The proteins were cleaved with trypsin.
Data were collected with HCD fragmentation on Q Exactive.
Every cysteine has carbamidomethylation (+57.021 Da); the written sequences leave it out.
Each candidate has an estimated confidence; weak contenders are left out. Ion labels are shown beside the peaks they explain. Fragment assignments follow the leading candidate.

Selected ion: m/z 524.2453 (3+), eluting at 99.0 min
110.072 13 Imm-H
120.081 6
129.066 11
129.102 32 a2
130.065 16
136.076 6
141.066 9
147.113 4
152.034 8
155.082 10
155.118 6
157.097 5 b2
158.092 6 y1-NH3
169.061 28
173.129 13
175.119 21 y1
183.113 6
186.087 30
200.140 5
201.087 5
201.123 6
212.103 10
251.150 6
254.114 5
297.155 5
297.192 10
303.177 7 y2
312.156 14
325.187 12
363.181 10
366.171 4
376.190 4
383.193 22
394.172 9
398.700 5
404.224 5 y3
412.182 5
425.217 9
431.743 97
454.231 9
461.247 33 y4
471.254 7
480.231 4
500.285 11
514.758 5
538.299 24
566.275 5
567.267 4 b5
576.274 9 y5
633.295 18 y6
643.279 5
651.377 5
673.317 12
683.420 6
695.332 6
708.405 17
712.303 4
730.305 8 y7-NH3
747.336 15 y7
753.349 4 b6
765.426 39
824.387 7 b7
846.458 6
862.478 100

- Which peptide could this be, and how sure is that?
  GVLHCWANGDGTQR - 99%

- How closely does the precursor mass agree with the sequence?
  theoretical_mz=524.2442; error=+2.2 ppm.

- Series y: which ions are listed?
  y1, y2, y3, y4, y5, y6 and y7.

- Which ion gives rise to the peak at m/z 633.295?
  m/z 633.295, ion y6, the last 6 residues (GDGTQR), charge 1+.

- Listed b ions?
  b2, b5, b6 and b7.